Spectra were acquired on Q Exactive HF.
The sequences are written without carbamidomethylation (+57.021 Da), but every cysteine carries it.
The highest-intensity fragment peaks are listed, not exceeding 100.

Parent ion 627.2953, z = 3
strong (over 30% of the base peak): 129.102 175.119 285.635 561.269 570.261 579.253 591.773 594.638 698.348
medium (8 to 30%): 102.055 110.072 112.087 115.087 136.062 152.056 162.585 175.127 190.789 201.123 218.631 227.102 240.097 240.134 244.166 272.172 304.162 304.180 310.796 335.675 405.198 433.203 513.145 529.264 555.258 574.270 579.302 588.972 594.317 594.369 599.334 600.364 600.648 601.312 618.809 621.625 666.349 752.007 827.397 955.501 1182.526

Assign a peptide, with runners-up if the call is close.
KRS(ph)FVPEEEKHEER
Reliability: 99%
Other contenders: none

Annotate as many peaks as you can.
102.055 is Imm-E; 110.072 is Imm-H; 112.087 is Imm-R-NH3; 175.119 is y1; 227.102 is internal-PE; 285.635 is y4++; 304.162 is y2; 405.198 is y6-H2O++; 433.203 is y3; 570.261 is y4; 591.773 is b9++; 594.638 is p-H3PO4+++; 600.364 is b5-H3PO4; 621.625 is p-NH3+++; 698.348 is b5; 827.397 is y6; 955.501 is b8-H3PO4; 1182.526 is b9

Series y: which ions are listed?
y1, y2, y3, y4 and y6.

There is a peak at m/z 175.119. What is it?
It is y1 at m/z 175.119: the last residue (R), charge 1+.